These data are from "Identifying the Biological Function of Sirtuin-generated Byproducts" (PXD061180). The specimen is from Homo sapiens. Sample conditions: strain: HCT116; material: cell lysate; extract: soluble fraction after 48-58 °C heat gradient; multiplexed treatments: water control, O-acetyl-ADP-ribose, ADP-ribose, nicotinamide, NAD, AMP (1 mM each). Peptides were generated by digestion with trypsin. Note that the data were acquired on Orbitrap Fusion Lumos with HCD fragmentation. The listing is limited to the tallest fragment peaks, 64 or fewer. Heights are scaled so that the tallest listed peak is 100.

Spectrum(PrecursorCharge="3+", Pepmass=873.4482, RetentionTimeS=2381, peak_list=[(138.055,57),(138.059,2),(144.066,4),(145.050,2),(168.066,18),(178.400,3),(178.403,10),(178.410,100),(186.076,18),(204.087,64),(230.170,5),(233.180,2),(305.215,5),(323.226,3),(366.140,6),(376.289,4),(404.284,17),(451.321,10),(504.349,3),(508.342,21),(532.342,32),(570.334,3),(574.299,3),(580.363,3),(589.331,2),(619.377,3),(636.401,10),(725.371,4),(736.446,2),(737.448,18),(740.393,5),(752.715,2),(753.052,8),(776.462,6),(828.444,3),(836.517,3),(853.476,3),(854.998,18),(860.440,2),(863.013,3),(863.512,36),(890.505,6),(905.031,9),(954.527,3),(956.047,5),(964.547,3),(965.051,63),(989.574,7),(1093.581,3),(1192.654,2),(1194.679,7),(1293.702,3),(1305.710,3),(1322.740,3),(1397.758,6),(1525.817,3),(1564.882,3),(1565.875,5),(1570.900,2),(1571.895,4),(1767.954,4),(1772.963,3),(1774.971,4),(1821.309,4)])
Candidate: [TMTpro]-VQPFN[Glycan:HexNAc2Hex3]VTQGK[TMTpro] [very likely]
Modified residues: a TMTpro tag on the N-terminus, an N-glycan of composition HexNAc2Hex3 on N5 and a TMTpro tag on K10 | Chemical formula: C100[13C]14H186N18[15N]4O46 | Mass error: -0.6 ppm | Backbone bonds with an ion: 8 of 9 | Source protein: Lysosome-associated membrane glycoprotein 2 (LAMP2, P13473)
Fragment matches: 138.055 ox HexNAc fragment, 144.066 ox HexNAc fragment, 168.066 ox HexNAc-2H2O, 186.076 ox HexNAc-H2O, 204.087 ox HexNAc, 305.215 intact tag, 366.140 ox HexHexNAc, 376.289 a1, 404.284 b1, 451.321 y1, 504.349 a2, 508.342 y2, 532.342 b2, 589.331 y8-NH3^2, 619.377 y3-NH3, 636.401 y3, 737.448 y4, 776.462 b4, 836.517 y5, 863.512 Y0^2, 890.505 b5, 965.051 Y1^2, 989.574 b6, 1194.679 y8, 1305.710 y9-NH3, 1322.740 y9